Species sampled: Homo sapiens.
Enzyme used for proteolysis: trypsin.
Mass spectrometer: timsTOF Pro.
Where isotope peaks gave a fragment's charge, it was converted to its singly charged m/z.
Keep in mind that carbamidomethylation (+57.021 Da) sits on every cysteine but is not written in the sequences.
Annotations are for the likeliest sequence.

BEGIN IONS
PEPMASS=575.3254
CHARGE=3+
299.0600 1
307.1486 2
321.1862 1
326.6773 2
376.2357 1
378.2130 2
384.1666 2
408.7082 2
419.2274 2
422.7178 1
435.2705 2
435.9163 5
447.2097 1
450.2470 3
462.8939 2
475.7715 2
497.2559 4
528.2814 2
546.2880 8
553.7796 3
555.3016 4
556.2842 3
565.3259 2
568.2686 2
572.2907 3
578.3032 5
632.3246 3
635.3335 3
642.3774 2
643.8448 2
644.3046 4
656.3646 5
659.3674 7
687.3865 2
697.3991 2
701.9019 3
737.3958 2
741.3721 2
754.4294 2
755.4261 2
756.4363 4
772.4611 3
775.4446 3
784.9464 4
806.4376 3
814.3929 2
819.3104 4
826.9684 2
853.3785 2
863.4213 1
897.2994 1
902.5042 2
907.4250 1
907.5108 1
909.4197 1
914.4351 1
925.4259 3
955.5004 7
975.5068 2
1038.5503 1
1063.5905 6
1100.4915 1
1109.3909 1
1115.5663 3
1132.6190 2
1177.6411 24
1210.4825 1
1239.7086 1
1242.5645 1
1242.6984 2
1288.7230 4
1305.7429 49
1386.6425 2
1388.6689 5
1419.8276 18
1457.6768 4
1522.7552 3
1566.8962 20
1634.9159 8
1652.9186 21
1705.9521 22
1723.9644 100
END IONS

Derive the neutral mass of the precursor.
1722.954 Da, obtained as 3 × (m/z − 1.00728).

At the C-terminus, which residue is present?
The residue is arginine (R).

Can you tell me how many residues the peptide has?
15 residues in total.

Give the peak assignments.
565.3259 → y4
326.6773 → y5(2+)
1063.5905 → y9
1177.6411 → y10
1305.7429 → y11
1652.9186 → y14
826.9684 → y14(2+)
419.2274 → b4
902.5042 → b8
635.3335 → y5-17
1288.7230 → y11-17
1634.9159 → y14-18
756.4363 → b7-18
1723.9644 → prec

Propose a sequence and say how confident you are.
{"ASFIKNLQGISSFRR": "99%"}

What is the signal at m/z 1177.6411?
Peak m/z 1177.6411 -> y10: the last 10 residues (NLQGISSFRR), charge 1+.

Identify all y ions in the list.
y4, y5, y9, y10, y11 and y14.

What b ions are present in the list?
b4 and b8.